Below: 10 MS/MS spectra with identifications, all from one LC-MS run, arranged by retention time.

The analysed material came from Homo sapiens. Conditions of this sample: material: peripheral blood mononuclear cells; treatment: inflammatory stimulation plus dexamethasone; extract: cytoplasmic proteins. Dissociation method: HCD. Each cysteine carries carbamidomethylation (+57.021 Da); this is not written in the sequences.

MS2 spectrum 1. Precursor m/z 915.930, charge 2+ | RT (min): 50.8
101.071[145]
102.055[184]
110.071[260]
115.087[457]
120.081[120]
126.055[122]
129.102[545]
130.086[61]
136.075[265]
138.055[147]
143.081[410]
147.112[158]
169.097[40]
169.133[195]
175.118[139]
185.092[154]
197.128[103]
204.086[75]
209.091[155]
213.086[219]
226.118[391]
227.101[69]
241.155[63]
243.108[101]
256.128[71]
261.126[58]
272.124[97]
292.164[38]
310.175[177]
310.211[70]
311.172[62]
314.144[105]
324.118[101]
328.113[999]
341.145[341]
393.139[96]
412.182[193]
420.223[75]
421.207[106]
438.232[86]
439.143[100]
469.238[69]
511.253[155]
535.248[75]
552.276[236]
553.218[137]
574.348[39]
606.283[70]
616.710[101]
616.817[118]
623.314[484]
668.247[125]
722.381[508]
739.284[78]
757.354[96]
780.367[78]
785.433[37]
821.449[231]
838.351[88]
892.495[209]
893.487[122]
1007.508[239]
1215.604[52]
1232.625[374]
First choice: AAEPDDPQDAVVANQYK
Probability: 99%
Intensity explained: 77%
Peak labels: 328.113 internal-PDD | 129.102 y1-H2O | 722.381 y6 | 623.314 y5 | 115.087 a2 | 143.081 b2 | 226.118 internal-PQ | 1232.625 y11 | 341.145 internal-DPQ | 136.075 Imm-Y | 1007.508 y9 | 552.276 y4 | 821.449 y7 | 213.086 internal-PD | 892.495 y8 | 412.182 internal-PQDA | 102.055 Imm-E | 310.175 y2 | 147.112 y1 | 511.253 internal-PQDAV | 209.091 internal-EP-H2O | 185.092 internal-PD-CO | 101.071 Imm-Q | 668.247 internal-PDDPQD | 616.817 y11(2+) | 421.207 y3-NH3 | 314.144 internal-ANQ | 243.108 internal-NQ | 272.124 b3 | 438.232 y3 | 780.367 y14(2+) | 420.223 y3-H2O | 535.248 y4-NH3 | 606.283 y5-NH3 | 227.101 internal-EP | 130.086 y1-NH3 | 1215.604 y11-NH3 | 292.164 y2-H2O

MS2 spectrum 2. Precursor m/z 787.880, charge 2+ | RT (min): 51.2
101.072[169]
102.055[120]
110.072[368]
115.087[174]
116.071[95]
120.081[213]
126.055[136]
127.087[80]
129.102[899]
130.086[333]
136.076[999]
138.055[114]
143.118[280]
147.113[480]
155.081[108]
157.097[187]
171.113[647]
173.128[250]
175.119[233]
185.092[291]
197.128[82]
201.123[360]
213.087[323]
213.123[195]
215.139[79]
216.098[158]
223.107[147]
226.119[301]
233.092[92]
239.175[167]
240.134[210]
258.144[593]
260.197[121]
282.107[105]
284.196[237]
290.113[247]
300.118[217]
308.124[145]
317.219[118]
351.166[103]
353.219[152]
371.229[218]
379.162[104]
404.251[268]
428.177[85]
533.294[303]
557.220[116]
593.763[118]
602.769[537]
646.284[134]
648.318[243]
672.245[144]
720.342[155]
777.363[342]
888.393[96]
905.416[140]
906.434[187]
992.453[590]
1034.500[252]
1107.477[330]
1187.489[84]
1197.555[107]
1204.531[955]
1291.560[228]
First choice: IGLSPDSQEDESGIK
Probability: 99%
Intensity explained: 69%
Peak labels: 1204.531 y11 | 129.102 y1-H2O | 171.113 b2 | 258.144 internal-GLS | 992.453 y9 | 602.769 y11(2+) | 147.113 y1 | 201.123 internal-LS | 777.363 y7 | 130.086 y1-NH3 | 1107.477 y10 | 213.087 internal-PD | 533.294 y5 | 185.092 internal-SP | 143.118 a2 | 404.251 y4 | 173.128 internal-LS-CO | 648.318 y6 | 284.196 b3 | 1291.560 y12 | 371.229 b4 | 300.118 internal-SPD | 240.134 internal-GLS-H2O | 157.097 internal-SP-CO | 101.072 Imm-Q | 216.098 internal-SQ | 353.219 b4-H2O | 672.245 internal-PDSQED | 905.416 y8 | 646.284 y12(2+) | 260.197 y2 | 102.055 Imm-E | 317.219 y3 | 593.763 y11-H2O(2+) | 557.220 internal-PDSQE | 282.107 internal-SPD-H2O | 888.393 y8-NH3 | 428.177 internal-PDSQ

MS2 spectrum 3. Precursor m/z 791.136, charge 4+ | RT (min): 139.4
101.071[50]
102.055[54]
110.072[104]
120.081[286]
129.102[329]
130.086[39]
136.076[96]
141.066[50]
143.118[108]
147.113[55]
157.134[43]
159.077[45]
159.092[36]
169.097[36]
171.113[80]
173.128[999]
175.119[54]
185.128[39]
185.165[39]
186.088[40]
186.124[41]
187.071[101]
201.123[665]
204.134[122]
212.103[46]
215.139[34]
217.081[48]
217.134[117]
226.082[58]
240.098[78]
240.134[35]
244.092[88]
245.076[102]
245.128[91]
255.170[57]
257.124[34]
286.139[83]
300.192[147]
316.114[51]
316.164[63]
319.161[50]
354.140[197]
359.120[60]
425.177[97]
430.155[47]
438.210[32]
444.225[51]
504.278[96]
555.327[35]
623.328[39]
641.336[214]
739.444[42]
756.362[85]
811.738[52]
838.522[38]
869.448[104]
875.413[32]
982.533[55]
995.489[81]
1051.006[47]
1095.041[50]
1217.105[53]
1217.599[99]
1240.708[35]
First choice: SLVADENPFAQGALKSEDCFILDHGKDGK
Probability: 90%
Intensity explained: 84%
Peak labels: 173.128 a2 | 201.123 b2 | 129.102 y1-H2O | 120.081 Imm-F | 641.336 y6 | 300.192 b3 | 204.134 y2 | 217.134 internal-PF-CO | 143.118 internal-VA-CO | 110.072 Imm-H | 869.448 y8 | 245.076 internal-DE | 187.071 internal-AD | 1217.599 y22(2+) M+1 | 504.278 y5 | 245.128 internal-PF | 244.092 internal-EN | 756.362 y7 | 286.139 internal-VAD | 995.489 y18(2+) | 171.113 internal-VA | 316.164 internal-PFA | 359.120 internal-DEN | 226.082 internal-EN-H2O | 982.533 y9 | 147.113 y1 | 102.055 Imm-E | 1217.105 y22(2+) | 811.738 y22(3+) | 444.225 internal-PFAQ | 316.114 internal-ADE | 319.161 y3 | 1095.041 y20(2+) | 101.071 Imm-Q | 217.081 internal-SE | 430.155 internal-ADEN | 1051.006 y19-NH3(2+) | 212.103 internal-NP | 159.077 internal-AD-CO | 157.134 internal-AL-CO | 186.124 y2-H2O | 186.088 internal-QG | 623.328 y6-H2O | 130.086 y1-NH3 | 185.128 internal-AL | 257.124 internal-AQG | 438.210 internal-DHGK

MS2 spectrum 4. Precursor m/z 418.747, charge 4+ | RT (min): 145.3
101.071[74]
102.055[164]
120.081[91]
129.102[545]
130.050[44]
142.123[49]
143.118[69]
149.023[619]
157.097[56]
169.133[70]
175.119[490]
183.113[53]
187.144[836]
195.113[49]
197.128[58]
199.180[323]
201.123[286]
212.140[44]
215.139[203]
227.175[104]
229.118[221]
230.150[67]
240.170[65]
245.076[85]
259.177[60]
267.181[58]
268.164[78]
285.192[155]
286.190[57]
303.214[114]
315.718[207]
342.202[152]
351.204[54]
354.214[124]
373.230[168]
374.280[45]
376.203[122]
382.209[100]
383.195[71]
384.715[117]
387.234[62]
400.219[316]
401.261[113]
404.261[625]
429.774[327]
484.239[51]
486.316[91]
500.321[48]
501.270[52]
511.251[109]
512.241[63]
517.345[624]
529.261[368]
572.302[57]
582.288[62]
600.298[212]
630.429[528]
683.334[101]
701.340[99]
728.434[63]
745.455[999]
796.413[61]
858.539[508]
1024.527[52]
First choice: KGVDEATIIDILTKR
Probability: 99%
Intensity explained: 84%
Peak labels: 745.455 y6 | 187.144 internal-TI-CO | 404.261 y3 | 517.345 y4 | 129.102 internal-GV-CO | 630.429 y5 | 858.539 y7 | 175.119 y1 | 529.261 b5 | 429.774 y7(2+) | 199.180 internal-II-CO | 400.219 b4 | 201.123 internal-ID-CO | 229.118 internal-ID | 600.298 b6 | 315.718 y5(2+) | 215.139 internal-TI | 373.230 y6(2+) | 102.055 Imm-E | 285.192 b3 | 342.202 internal-IID | 303.214 y2 | 511.251 b5-H2O | 227.175 internal-II | 683.334 b7-H2O | 382.209 b4-H2O | 701.340 b7 | 486.316 y8(2+) | 245.076 internal-DE | 268.164 b3-NH3 | 383.195 b4-NH3 | 230.150 internal-TK | 728.434 y6-NH3 | 387.234 y3-NH3 | 582.288 b6-H2O | 796.413 b8-H2O | 259.177 y4(2+) | 267.181 b3-H2O | 197.128 internal-TI-H2O | 572.302 a6 | 286.190 y2-NH3 | 157.097 internal-GV | 1024.527 b10-H2O | 500.321 y4-NH3 | 212.140 internal-TK-H2O

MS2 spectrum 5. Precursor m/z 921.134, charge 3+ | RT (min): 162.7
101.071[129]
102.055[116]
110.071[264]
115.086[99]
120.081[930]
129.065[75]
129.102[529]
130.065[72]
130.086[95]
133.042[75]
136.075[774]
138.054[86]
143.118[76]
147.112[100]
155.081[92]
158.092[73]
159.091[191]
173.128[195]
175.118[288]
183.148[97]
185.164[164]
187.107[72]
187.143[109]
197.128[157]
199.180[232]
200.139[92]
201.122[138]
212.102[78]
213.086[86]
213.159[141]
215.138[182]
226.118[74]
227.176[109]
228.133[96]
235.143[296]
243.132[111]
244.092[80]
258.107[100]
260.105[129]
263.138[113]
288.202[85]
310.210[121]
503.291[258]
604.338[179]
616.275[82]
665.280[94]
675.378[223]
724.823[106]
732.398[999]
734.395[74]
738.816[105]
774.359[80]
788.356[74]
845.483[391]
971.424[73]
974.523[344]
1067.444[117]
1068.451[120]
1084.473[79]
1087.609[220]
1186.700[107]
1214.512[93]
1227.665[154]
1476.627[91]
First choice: YVGSTPHGTEQGDFVVLELGATGASLR
Probability: 99%
Intensity explained: 64%
Peak labels: 732.398 y8 | 120.081 Imm-F | 136.075 Imm-Y | 845.483 y9 | 974.523 y10 | 235.143 a2 | 175.118 y1 | 110.071 Imm-H | 503.291 y5 | 675.378 y7 | 1087.609 y11 | 173.128 internal-SL-CO | 215.138 internal-LE-CO | 604.338 y6 | 185.164 internal-VL-CO | 213.159 internal-VL | 201.122 internal-SL | 101.071 Imm-Q | 102.055 Imm-E | 263.138 b2 | 243.132 internal-LE | 738.816 b14(2+) | 258.107 internal-EQ | 665.280 b13(2+) | 1476.627 b14 | 288.202 y2 | 129.065 internal-GA | 788.356 b15(2+) | 158.092 y1-NH3

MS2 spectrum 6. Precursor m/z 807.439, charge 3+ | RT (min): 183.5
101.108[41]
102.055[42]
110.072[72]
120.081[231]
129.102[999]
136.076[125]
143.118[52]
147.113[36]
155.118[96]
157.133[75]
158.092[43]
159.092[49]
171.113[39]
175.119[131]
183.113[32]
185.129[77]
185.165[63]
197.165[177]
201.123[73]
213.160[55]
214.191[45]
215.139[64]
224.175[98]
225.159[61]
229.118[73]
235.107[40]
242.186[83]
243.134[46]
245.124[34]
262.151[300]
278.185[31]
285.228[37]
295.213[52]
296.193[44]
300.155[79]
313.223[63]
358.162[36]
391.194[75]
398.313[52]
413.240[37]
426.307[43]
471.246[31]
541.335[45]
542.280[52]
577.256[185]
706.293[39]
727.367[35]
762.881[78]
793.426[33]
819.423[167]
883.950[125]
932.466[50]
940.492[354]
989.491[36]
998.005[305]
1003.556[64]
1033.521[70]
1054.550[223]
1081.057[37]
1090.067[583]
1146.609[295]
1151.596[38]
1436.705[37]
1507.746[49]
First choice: KLALDLEIATYRTLLEGEESR
Probability: 99%
Intensity explained: 68%
Peak labels: 1090.067 y19(2+) | 940.492 y16(2+) | 998.005 y17(2+) | 262.151 y2 | 1146.609 y20(2+) | 1054.550 y18(2+) | 577.256 y5 | 819.423 y14(2+) | 175.119 y1 | 136.076 Imm-Y | 883.950 y15(2+) | 224.175 b2-H2O | 242.186 b2 | 300.155 internal-ALD | 762.881 y13(2+) | 185.129 internal-LA | 391.194 y3 | 157.133 internal-LA-CO | 201.123 internal-LD-CO | 229.118 internal-LD | 1033.521 y9 | 215.139 internal-TL | 313.223 b3 | 225.159 b2-NH3 | 295.213 b3-H2O | 398.313 a4 | 932.466 y8 | 1507.746 y13-NH3 | 243.134 internal-LE | 541.335 b5 | 214.191 a2 | 296.193 b3-NH3 | 426.307 b4 | 158.092 y1-NH3 | 102.055 Imm-E | 101.108 a1 | 706.293 y6 | 1081.057 y19-H2O(2+) | 285.228 a3 | 1436.705 y12-NH3 | 413.240 internal-LALD | 358.162 internal-DLE | 989.491 y17-NH3(2+) | 727.367 y12(2+) | 245.124 y2-NH3 | 471.246 internal-LDLE

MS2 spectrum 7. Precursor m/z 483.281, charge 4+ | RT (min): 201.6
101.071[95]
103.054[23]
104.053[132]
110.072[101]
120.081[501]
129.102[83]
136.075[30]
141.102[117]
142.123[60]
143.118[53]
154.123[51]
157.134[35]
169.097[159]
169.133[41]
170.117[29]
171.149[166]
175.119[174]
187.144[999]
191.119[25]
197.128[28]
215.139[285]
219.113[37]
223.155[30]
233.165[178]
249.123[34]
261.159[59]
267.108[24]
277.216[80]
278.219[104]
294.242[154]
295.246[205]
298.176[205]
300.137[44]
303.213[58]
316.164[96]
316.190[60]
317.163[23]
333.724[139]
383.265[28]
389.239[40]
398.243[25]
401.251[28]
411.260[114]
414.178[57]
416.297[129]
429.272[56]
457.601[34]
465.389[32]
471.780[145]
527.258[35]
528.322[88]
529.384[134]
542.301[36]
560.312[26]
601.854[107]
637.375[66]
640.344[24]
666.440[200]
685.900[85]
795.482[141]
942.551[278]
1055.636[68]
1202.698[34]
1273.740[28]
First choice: TITIMPAFIFEHIIKR
Probability: 99%
Intensity explained: 79%
Peak labels: 187.144 a2 | 120.081 Imm-F | 215.139 b2 | 942.551 y7 | 298.176 b3-H2O | 666.440 y5 | 233.165 internal-FI-CO | 175.119 y1 | 169.097 internal-PA | 471.780 y7(2+) | 795.482 y6 | 333.724 y5(2+) | 529.384 y4 | 104.053 Imm-M | 416.297 y3 | 141.102 internal-PA-CO | 411.260 b4-H2O | 601.854 y9(2+) | 110.072 Imm-H | 316.164 internal-PAF | 528.322 y8(2+) | 685.900 y11(2+) | 1055.636 y8 | 637.375 y10(2+) | 316.190 b3 | 261.159 internal-FI | 303.213 y2 | 414.178 internal-FEH | 429.272 b4 | 300.137 internal-MPA | 389.239 y6-H2O(2+) | 219.113 internal-AF | 542.301 b5-H2O | 527.258 internal-IFEH | 1202.698 y9 | 457.601 y11(3+) | 1273.740 y10 | 197.128 b2-H2O | 560.312 b5 | 191.119 internal-AF-CO | 398.243 y6(2+) | 267.108 internal-EH

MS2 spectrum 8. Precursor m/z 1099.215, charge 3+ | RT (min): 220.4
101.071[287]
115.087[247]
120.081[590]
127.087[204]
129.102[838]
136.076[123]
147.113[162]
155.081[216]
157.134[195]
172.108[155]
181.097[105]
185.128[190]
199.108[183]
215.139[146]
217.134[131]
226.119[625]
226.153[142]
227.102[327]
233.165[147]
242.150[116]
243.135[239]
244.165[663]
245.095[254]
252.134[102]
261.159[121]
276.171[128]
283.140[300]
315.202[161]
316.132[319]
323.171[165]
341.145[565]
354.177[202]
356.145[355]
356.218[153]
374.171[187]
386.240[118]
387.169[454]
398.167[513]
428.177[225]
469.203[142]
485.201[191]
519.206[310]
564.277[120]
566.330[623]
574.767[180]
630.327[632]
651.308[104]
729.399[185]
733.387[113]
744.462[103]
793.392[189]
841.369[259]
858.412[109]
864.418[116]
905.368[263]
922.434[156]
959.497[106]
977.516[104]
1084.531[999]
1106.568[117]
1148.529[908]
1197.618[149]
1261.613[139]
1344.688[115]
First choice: IAGPQDSPFEGGTFKLELFLPEEYPM[Oxidation]AAPK
Probability: 90%
Intensity explained: 72%
Peak labels: 1084.531 y10-CH4SO | 1148.529 y10 | 129.102 y1-H2O | 244.165 y2 | 630.327 y6 | 226.119 internal-AGP | 566.330 y6-CH4SO | 120.081 Imm-F | 341.145 internal-PQD | 398.167 internal-GPQD | 387.169 internal-PM[Oxidation]AA | 356.145 internal-PEE | 316.132 internal-PM[Oxidation]A | 519.206 internal-PEEY | 283.140 internal-GPQ | 101.071 Imm-Q | 428.177 internal-PQDS | 354.177 internal-AGPQ | 157.134 a2 | 185.128 b2 | 793.392 y7 | 374.171 internal-PFE | 574.767 y10(2+) | 147.113 y1 | 315.202 y3 | 922.434 y8 | 356.218 internal-LEL | 1197.618 y11-CH4SO | 226.153 y2-H2O | 1261.613 y11 | 136.076 Imm-Y | 564.277 b6-H2O | 386.240 y4 | 242.150 b3 | 1344.688 y12-CH4SO | 651.308 b7-H2O

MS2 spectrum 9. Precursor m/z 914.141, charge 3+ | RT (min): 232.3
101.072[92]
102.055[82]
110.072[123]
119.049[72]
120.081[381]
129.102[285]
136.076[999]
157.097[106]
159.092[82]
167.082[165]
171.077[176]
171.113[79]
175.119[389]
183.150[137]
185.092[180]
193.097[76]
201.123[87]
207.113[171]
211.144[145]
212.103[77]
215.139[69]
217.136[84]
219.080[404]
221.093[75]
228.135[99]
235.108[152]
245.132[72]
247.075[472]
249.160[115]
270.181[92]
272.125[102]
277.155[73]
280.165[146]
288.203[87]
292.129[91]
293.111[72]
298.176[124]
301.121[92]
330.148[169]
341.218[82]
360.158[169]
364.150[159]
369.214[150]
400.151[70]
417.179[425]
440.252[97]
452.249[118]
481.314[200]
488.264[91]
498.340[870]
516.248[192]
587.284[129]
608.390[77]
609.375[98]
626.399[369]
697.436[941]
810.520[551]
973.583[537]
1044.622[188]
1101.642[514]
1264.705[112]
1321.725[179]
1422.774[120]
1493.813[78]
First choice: DMLGVAYEAPSLATGYGAYLAQPLLR
Probability: 99%
Intensity explained: 86%
Peak labels: 136.076 Imm-Y | 697.436 y6 | 498.340 y4 | 810.520 y7 | 973.583 y8 | 1101.642 y10 | 247.075 b2 | 417.179 b4 | 219.080 a2 | 175.119 y1 | 626.399 y5 | 129.102 internal-GV-CO | 481.314 y4-NH3 | 516.248 b5 | 1044.622 y9 | 185.092 internal-PS | 1321.725 y12 | 207.113 internal-AY-CO | 360.158 b3 | 167.082 internal-PS-H2O | 364.150 internal-AYE | 235.108 internal-AY | 369.214 internal-APSL | 280.165 internal-PSL-H2O | 211.144 internal-PL | 183.150 internal-PL-CO | 587.284 b6 | 298.176 internal-PSL | 1422.774 y13 | 249.160 internal-YL-CO | 1264.705 y11 | 157.097 internal-GV | 228.135 internal-GVA | 609.375 y5-NH3 | 101.072 Imm-Q | 270.181 internal-LGV | 292.129 internal-YGA | 288.203 y2 | 201.123 internal-SL | 217.136 internal-ML-CO | 341.218 internal-LGVA | 102.055 Imm-E | 171.113 internal-LG | 1493.813 y14 | 193.097 internal-GY-CO | 221.093 internal-GY | 277.155 internal-YL | 245.132 internal-ML | 293.111 internal-YE

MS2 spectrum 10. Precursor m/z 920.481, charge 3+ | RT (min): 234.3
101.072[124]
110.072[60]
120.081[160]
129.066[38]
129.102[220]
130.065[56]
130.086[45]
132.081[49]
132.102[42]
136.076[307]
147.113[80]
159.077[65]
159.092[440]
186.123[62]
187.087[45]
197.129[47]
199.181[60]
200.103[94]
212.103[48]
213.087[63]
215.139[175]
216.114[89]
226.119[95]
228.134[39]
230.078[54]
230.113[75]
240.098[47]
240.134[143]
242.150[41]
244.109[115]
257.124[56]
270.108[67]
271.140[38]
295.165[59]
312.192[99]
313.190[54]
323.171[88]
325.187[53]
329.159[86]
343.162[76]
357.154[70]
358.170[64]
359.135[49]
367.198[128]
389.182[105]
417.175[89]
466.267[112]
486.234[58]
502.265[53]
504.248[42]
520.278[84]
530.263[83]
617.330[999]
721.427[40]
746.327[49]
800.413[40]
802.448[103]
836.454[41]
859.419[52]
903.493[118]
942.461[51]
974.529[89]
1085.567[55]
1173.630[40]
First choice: ASVPDGFLSELTQQLAQATGKPPQYI
Probability: 90%
Intensity explained: 51%
Peak labels: 617.330 y5 | 136.076 Imm-Y | 120.081 Imm-F | 240.134 b3-H2O | 101.072 Imm-Q | 903.493 y8 | 389.182 internal-PQY | 802.448 y7 | 417.175 internal-PDGF | 974.529 y9 | 323.171 internal-PPQ | 520.278 y4 | 530.263 internal-PDGFL | 230.113 internal-ATG | 270.108 internal-PDG | 159.077 b2 | 358.170 internal-TQQ | 295.165 y2 | 486.234 internal-PPQY | 1085.567 y10-NH3 | 313.190 internal-QLA | 502.265 y4-H2O | 212.103 internal-ATG-H2O | 132.102 y1 | 1173.630 y11 | 271.140 internal-AQA